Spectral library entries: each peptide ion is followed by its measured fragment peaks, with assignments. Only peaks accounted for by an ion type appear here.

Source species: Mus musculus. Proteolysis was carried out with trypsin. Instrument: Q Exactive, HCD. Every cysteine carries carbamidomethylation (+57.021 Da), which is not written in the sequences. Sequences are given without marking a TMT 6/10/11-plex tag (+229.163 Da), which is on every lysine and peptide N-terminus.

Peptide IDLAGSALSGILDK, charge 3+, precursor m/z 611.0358
143.118 137 GI-CO internal
145.060 45 GS internal
157.133 42 LA-CO internal
171.112 34 GI internal
183.112 44 LS-H2O internal
185.128 27 LA internal
201.123 65 LS internal
230.170 533 tag ion
240.134 69 LSG-H2O internal
258.145 75 LSG internal
315.259 45 a1+
343.254 92 b1+
376.275 999 y1+
458.280 323 b2+
473.292 24 y2-H2O+
491.302 813 y2+
543.370 32 a3+
571.364 355 b3+
604.386 798 y3+
642.401 250 b4+
699.422 287 b5+
717.470 90 y4+
758.459 97 a6+
768.444 429 b6-H2O+
774.491 182 y5+
786.454 453 b6+
829.496 98 a7+
839.480 209 b7-H2O+
857.491 557 b7+
861.523 156 y6+
970.575 94 b8+
1039.596 26 b9-H2O+
1057.606 51 b9+
1096.618 64 b10-H2O+
1114.629 118 b10+
Posterior probability: 0.99

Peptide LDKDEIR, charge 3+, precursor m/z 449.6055
102.055 59 immonium E
112.087 120 immonium R-NH3
158.092 217 y1-NH3+
175.119 862 y1+
230.170 448 tag ion
271.176 102 y2-NH3+
288.203 999 y2+
315.259 63 a1+
343.253 123 b1+
399.235 50 y3-H2O+
408.273 87 b3++
417.245 313 y3+
445.268 125 y5++
458.283 225 b2+
465.786 954 b4++
473.291 52 DK internal
502.782 74 y6++
530.307 628 b5++
Posterior probability: 0.99

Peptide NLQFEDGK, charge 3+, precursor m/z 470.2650
101.071 63 immonium Q
102.055 167 immonium E
120.081 999 immonium F
217.152 17 y2++
230.170 333 tag ion
249.123 64 FE-CO internal
277.118 34 FE internal
316.218 50 a1+
344.212 476 b1+
376.275 152 y1+
429.302 140 a2+
433.296 441 y2+
457.296 401 b2+
530.312 29 y3-H2O+
548.323 328 y3+
557.360 101 a3+
568.327 24 b3-NH3+
585.355 467 b3+
659.356 81 y4-H2O+
677.365 71 y4+
704.429 36 a4+
715.398 19 b4-NH3+
732.423 41 b4+
824.434 33 y5+
Posterior probability: 0.99

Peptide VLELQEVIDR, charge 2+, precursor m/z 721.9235
101.071 61 immonium Q
102.055 62 immonium E
112.087 72 immonium R-NH3
158.092 95 y1-NH3+
175.119 999 y1+
229.118 45 EV internal
230.170 792 tag ion
242.149 53 LQ internal
243.133 53 LE internal
258.108 69 QE internal
273.119 119 y2-NH3+
290.145 58 y2+
301.243 284 a1+
329.238 339 b1+
357.176 32 QEV internal
371.192 56 ELQ internal
386.203 45 y3-NH3+
403.229 41 y3+
414.326 26 a2+
442.322 141 b2+
502.297 149 y4+
543.369 47 a3+
571.364 357 b3+
631.339 31 y5+
684.447 201 b4+
759.397 43 y6+
812.506 170 b5+
872.481 160 y7+
913.552 34 a6+
941.548 288 b6+
1001.524 101 y8+
1040.617 108 b7+
1114.607 274 y9+
1268.722 75 b9+
Posterior probability: 0.99